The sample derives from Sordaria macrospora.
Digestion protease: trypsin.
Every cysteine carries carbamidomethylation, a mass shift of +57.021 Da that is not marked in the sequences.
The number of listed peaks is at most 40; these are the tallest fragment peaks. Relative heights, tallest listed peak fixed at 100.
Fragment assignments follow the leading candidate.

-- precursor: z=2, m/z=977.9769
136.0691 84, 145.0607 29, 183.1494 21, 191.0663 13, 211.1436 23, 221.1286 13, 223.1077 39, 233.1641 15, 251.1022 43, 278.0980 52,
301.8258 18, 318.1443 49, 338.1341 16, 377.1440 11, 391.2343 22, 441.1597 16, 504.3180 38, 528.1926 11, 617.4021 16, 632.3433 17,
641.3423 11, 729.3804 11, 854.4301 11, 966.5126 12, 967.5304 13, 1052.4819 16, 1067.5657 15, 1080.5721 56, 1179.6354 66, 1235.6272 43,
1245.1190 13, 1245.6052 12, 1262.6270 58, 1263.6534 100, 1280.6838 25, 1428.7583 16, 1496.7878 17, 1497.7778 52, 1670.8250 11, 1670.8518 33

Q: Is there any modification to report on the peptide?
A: No modifications to list.

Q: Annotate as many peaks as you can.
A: 191.0663 [y(2)], 278.0980 [y(3)], 441.1597 [y(4)], 528.1926 [y(5)], 211.1436 [b(2)], 504.3180 [b(5)], 617.4021 [b(6)], 1080.5721 [b(10)], 1179.6354 [b(11)], 1280.6838 [b(12)], 1263.6534 [b(12)-NH3], 1496.7878 [b(14)-H2O], 1497.7778 [b(14)-NH3], 183.1494 [a(2)], 145.0607 [internal SG], 223.1077 [internal SY-CO], 251.1022 [internal SY], 338.1341 [internal SYS], 377.1440 [internal FDN], 391.2343 [internal PPPV]

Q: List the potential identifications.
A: LPPPVLSFDNVTFSYSGD 99%

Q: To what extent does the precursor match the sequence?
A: Calculated m/z 977.9753 implies an error of +1.7 ppm.

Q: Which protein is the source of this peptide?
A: ABC transporter domain-containing protein (SMACR_05099, A0A8S8ZWU8), residues 387 to 404.

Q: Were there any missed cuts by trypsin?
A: Count: 0.

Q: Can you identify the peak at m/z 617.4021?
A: That's b(6) at m/z 617.4021, in other words the first 6 residues (LPPPVL), charge 1+.